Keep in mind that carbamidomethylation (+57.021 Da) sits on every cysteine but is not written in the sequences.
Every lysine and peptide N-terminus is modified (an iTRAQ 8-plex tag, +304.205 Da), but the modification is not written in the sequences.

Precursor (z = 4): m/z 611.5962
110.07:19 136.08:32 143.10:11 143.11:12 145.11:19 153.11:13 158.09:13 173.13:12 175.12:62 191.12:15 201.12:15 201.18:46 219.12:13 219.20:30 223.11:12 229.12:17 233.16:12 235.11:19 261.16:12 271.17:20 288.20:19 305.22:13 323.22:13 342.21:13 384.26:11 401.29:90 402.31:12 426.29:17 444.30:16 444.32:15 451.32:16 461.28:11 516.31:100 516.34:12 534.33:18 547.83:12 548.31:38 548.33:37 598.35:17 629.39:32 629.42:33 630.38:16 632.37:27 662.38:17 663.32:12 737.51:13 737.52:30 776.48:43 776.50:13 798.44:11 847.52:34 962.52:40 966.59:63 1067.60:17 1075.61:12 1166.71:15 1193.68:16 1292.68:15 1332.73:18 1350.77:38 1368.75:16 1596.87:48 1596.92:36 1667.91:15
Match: KNDEVSSLDAFLDLIR (high)
Elemental formula: C94[13C]14H179N27[15N]2O34; Share of listed intensity explained: 55%; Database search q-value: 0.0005; Protein's organism: Felis catus; Observed mass: 2442.356 Da; Residues the ladder does not order: V5-S7
Matched peaks: 158.09 is y1-NH3 | 173.13 is int SL-CO | 175.12 is y1 | 201.12 is int SL | 229.12 is int EV | 233.16 is int FL-CO | 261.16 is int FL | 271.17 is y2-NH3 | 288.20 is y2 | 384.26 is y3-NH3 | 401.29 is y3 | 426.29 is b2++ | 516.31 is y4 | 548.31 is b4++ | 629.39 is y5 | 632.37 is b6-H2O++ | 737.52 is b1 | 776.48 is y6 | 847.52 is y7 | 962.52 is y8 | 966.59 is b3 | 1075.61 is y9 | 1350.77 is b7-H2O | 1368.75 is b7 | 1596.87 is b9 | 1667.91 is b10

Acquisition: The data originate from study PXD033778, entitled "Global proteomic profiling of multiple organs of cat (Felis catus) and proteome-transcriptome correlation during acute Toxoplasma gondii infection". Sample: Felis catus. Proteins were proteolysed with trypsin. Mass spectrometer: TripleTOF 5600.